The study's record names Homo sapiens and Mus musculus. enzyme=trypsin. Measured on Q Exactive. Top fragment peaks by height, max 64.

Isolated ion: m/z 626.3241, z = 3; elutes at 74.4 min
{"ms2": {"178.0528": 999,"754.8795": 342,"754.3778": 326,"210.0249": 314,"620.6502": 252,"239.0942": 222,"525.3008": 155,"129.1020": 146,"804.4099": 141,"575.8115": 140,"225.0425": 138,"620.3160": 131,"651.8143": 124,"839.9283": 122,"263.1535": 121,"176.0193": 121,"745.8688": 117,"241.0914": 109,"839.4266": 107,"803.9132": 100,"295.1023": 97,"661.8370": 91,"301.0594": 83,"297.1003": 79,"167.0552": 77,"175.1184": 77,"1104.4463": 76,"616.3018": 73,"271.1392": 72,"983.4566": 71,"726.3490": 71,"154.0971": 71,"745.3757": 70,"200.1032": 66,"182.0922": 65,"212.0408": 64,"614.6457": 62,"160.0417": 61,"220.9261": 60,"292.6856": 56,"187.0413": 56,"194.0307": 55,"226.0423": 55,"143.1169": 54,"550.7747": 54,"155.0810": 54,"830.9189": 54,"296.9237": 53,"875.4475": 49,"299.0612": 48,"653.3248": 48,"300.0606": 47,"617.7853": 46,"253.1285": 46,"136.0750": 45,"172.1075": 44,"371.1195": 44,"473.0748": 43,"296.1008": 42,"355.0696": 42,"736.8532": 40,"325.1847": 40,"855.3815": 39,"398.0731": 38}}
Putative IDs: {"QAAVGQGDFHLLDHRGR": "99%"}
Modified residues: none
Theoretical neutral mass: 1875.9452 Da
Error: +2.8 ppm
Bond coverage: 7 of 16
Protein: Protein SCO2 homolog, mitochondrial (SCO2, O43819)
Protein positions: 96-112
Species: Homo sapiens
Observed mass: 1875.950 Da
Residues the ladder does not order: Q1-A2, G5-Q6, G7-D8, F9-D13, H14-G16
Fragment annotation:
172.1075: a2
175.1184: y1
182.0922: b2-H2O
200.1032: b2
253.1285: b3-H2O
263.1535: y4++
271.1392: b3
525.3008: y4
575.8115: y9++
620.3160: precursor-H2O+++
620.6502: precursor-NH3+++
653.3248: y11-NH3++
661.8370: y11++
736.8532: b14-NH3++
745.8688: y13-NH3++
754.3778: y13++
754.8795: y13++ 13C
803.9132: y14++
804.4099: y14++ 13C
830.9189: y15-NH3++
839.4266: y15++
839.9283: y15++ 13C